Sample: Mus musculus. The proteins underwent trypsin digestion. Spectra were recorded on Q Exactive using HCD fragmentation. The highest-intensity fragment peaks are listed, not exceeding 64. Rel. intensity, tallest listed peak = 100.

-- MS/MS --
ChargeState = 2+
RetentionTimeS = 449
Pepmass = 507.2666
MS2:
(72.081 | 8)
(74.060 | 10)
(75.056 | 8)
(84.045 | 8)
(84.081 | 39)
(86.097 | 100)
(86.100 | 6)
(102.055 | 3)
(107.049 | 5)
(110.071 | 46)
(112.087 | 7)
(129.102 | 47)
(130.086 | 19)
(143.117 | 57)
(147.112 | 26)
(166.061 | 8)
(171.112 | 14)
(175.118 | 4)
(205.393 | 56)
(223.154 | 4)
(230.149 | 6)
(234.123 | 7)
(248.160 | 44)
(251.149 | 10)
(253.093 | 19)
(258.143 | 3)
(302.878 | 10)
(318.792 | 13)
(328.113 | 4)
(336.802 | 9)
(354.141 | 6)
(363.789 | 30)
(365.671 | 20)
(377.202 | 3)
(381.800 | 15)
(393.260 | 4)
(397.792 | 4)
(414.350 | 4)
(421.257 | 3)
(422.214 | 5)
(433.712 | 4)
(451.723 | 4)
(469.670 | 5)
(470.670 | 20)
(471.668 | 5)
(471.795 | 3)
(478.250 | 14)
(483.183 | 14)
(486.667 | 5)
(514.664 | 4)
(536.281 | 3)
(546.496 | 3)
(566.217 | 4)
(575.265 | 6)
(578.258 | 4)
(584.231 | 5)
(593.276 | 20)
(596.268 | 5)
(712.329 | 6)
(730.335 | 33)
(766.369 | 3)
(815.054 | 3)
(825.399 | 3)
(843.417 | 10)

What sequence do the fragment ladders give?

Charge 2+ and m/z 507.2666 put the neutral mass of the precursor at 1012.519 Da.

y-ion series, C-terminus onward, starting at 19.018 (water plus a proton):
y1 147.112: +128.094 = K
y2 248.160: +101.048 = T
y3 377.202: +129.042 = E
y4 478.250: +101.048 = T
y5 593.276: +115.026 = D
y6 730.335: +137.059 = H
y7 843.417: +113.082 = L/I
Difference between MH+ and the last y ion: 170.11 = tentatively A + V, or G + L/I, order unknown

b ladder, starting at 1.007 for a proton, read from the N-terminus:
b2 171.112: +170.105 = tentatively A + V, or G + L/I, order unknown
b4 421.257: +250.145 = tentatively H + L/I, order unknown
b5 536.281: +115.024 = D
b7 766.369: +230.088 = tentatively E + T, order unknown
Taking water and the last b ion from MH+ leaves 229.15 = tentatively K + T, order unknown

Partial sequence: [170.105 Da]LHDTETK. Each L may be isoleucine.

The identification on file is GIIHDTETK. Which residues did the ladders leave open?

Gap 170.105 -> GI (170.106)
Calculated mass 1012.519 Da; observed 1012.519 Da.

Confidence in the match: near certain, 99%
Fragment annotation: imm. T = 74.060; imm. E-18 = 84.045; imm. K-17 = 84.081; imm. L/I = 86.097; imm. E = 102.055; imm. H = 110.071; y1-18 = 129.102; y1-17 = 130.086; a2 = 143.117; y1 = 147.112; b2 = 171.112; internal IH-28 = 223.154; y2-18 = 230.149; y2 = 248.160; internal IH = 251.149; internal HD = 253.093; internal HDT = 354.141; y6^2 = 365.671; y3 = 377.202; a4 = 393.260; b4 = 421.257; y7^2 = 422.214; y4 = 478.250; internal HDTE = 483.183; b5 = 536.281; y5-18 = 575.265; y5 = 593.276; y6-18 = 712.329; y6 = 730.335; b7 = 766.369; y7 = 843.417